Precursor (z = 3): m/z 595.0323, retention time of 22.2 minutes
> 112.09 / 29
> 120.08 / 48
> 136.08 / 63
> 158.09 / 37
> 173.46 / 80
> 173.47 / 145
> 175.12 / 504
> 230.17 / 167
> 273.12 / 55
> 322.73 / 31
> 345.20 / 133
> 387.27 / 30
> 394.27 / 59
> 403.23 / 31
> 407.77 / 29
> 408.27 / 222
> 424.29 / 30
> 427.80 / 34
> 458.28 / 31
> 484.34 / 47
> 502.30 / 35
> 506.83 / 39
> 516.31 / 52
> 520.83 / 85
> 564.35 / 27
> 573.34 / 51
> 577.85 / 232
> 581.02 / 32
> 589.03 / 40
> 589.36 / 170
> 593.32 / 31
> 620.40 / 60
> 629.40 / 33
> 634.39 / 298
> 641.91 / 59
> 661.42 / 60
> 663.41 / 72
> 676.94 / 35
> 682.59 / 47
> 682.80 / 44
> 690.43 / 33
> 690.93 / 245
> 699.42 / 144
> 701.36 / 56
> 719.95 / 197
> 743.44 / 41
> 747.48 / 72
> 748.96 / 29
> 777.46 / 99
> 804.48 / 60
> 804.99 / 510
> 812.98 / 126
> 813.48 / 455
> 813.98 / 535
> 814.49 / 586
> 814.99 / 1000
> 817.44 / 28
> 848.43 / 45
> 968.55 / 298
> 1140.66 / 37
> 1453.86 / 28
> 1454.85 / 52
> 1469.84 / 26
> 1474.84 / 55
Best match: (+229.16)-DLK(+229.16)PQNLLIDR - high
Modified residues: a TMT 6/10/11-plex tag on the N-terminus and a TMT 6/10/11-plex tag on K3
Molecular formula: C74[13C]8H141N19[15N]2O22
Theoretical neutral mass: 1782.0769 Da
Mass error: -1.0 ppm
Intensity explained: 44%
Cleavages seen: 9 of 10
Protein: Cyclin-dependent kinase 1 (CTHT_0041820, G0SAC8)
Organism: Chaetomium thermophilum
Assignments: immonium R-NH3 (112.09), y1-NH3 (158.09), y1 (175.12), tag ion (230.17), y2-NH3 (273.12), b1 (345.20), y3 (403.23), b3++ (408.27), b2 (458.28), y4 (516.31), b5++ (520.83), b6++ (577.85), p-H2O+++ (589.03), p-NH3+++ (589.36), y5 (629.40), b7++ (634.39), y9++ (663.41), b8++ (690.93), y10++ (719.95), y6 (743.44), b9++ (747.48), b10++ (804.99), y8 (968.55)
Apparently also in the isolation window: (+229.16)-GK(+229.16)PLIISDDVIR/3 at m/z 595.37, with y3 (387.27), y4 (502.30), y7 (817.44), y10 (1140.66)

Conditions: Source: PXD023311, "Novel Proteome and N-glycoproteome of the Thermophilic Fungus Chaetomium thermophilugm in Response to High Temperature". This sample is of Thermochaetoides thermophila origin. The sample: strain: CGMCC 3.17990; material: mycelium; medium: CCM medium; time: 3 days growth; temperature: 30, 50 and 55 °C mixed in one TMT set; fraction: 12. Digested with trypsin. The measurements used Q Exactive Plus as the mass spectrometer and HCD for fragmentation.